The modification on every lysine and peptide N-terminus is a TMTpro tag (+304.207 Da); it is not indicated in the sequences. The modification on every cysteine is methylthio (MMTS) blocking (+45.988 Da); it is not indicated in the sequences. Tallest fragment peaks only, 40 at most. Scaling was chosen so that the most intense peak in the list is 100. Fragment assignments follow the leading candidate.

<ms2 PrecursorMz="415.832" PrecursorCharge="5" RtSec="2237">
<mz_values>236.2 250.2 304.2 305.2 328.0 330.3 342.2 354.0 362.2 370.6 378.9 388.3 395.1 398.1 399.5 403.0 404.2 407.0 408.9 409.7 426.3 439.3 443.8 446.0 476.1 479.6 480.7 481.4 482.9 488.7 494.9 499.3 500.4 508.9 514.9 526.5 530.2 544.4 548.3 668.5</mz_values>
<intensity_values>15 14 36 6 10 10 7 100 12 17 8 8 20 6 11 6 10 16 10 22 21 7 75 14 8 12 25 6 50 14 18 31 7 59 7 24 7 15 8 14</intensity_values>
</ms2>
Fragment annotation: 304.2 y2; 426.3 y4²⁺; 494.9 y5²⁺; 354.0 y6³⁺; 668.5 y8²⁺; 526.5 y10³⁺; 362.2 b1; 499.3 b2; 250.2 b2²⁺; 370.6 b4²⁺; 508.9 b6²⁺; 544.4 b7²⁺; 481.4 b2-H2O; 500.4 b2 13C
Rank 1: GHIQFEAHKDER [99%]
PTMs: only the fixed ones; Formula: C79[13C]14H145N23[15N]4O26; Monoisotopic mass: 2074.1205 Da; Intensity explained: 49%; Bond coverage: 7 of 11; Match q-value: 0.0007; Protein match: Histone-lysine N-methyltransferase, H3 lysine-36 specific (NSD1, Q96L73); Location: 514-525; Residues whose order the peaks leave open: I3-Q4, F5-E6, K9-D10, E11-R12

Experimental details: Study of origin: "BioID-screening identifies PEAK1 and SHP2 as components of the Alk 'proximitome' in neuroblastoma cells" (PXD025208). The sample comes from Homo sapiens. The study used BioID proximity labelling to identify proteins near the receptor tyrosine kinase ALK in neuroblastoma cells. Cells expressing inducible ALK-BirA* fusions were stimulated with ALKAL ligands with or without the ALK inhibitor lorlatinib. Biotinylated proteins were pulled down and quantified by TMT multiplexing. Conditions of this sample: strain: neuroblastoma cell line expressing inducible ALK-BirA*; material: cells; extract: streptavidin pull-down of biotinylated proteins. Digested with trypsin. The fragmentation method was CID, and the measurements were made on Orbitrap Fusion Lumos. Fragments were measured at unit resolution, so match them within 0.5 m/z.